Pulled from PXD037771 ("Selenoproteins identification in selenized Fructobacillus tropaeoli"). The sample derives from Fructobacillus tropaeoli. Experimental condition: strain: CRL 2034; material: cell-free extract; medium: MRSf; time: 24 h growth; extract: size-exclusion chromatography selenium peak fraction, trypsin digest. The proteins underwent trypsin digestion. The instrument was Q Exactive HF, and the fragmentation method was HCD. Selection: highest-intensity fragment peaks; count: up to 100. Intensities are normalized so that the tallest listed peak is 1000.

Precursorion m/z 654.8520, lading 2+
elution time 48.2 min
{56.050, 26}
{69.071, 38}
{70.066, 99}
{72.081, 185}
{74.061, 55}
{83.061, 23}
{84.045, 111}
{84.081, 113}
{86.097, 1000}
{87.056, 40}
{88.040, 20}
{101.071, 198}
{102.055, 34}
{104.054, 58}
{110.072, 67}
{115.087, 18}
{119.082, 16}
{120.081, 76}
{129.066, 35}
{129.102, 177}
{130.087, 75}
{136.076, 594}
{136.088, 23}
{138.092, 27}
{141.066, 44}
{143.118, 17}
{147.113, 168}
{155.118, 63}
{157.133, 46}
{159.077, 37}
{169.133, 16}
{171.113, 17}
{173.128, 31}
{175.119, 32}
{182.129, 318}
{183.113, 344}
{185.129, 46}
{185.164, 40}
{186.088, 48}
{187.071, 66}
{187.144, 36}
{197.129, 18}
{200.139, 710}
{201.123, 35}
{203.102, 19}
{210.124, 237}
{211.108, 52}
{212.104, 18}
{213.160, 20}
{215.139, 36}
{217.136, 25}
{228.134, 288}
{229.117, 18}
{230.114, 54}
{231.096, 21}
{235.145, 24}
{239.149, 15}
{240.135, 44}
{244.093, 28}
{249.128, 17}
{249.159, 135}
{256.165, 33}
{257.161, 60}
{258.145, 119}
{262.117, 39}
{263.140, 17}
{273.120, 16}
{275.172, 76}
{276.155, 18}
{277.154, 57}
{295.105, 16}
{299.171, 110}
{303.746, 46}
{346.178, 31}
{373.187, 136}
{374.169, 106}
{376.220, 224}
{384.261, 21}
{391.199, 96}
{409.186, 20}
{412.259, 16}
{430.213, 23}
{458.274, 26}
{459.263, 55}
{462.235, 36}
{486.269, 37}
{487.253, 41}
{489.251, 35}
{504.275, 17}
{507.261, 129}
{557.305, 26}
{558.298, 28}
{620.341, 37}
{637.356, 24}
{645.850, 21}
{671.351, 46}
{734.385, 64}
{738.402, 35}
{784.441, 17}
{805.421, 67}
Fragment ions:
147.11  y1 +K
275.17  y2 +Q
376.22  y3 +T
507.26  y4 +M
620.34  y5 +I
734.39  y6 +N
805.42  y7 +A
228.13  b2 +QV
391.20  b3 +Y
504.28  b4 +I
129.10  y1-H2O
130.09  y1-NH3
257.16  y2-H2O
258.15  y2-NH3
489.25  y4-H2O
210.12  b2-H2O
211.11  b2-NH3
373.19  b3-H2O
374.17  b3-NH3
486.27  b4-H2O
487.25  b4-NH3
557.31  b5-H2O
558.30  b5-NH3
671.35  b6-H2O
784.44  b7-H2O
101.07  a1
200.14  a2
645.85  precursor-H2O 2+
157.13  internal-IA-CO
185.13  internal-IA
186.09  internal-AN
212.10  internal-TQ-H2O
230.11  internal-TQ
235.15  internal-VY-CO
249.16  internal-YI-CO
263.14  internal-VY
277.15  internal-YI
299.17  internal-IAN
346.18  internal-IMT
412.26  internal-IANI
430.21  internal-ANIM
462.24  internal-YIAN
72.08  V immonium
74.06  T immonium
84.05  Q-NH3 immonium
84.08  K-NH3 immonium
86.10  L/I immonium
87.06  N immonium
104.05  M immonium
136.08  Y immonium
ID: QVYIANIMTQK
Reliability: confident, 99%
Formula: C58H97N15O17S | Theoretical neutral mass: 1307.6908 Da | Error: -1.0 ppm | Bonds covered: 9 of 10 | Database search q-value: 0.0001 | Protein: Putative gluconeogenesis factor (FTRO_0060380, A0A3F3H4D4) | Position in protein: 216-226 | Order not fixed by the main ion series: Q1-V2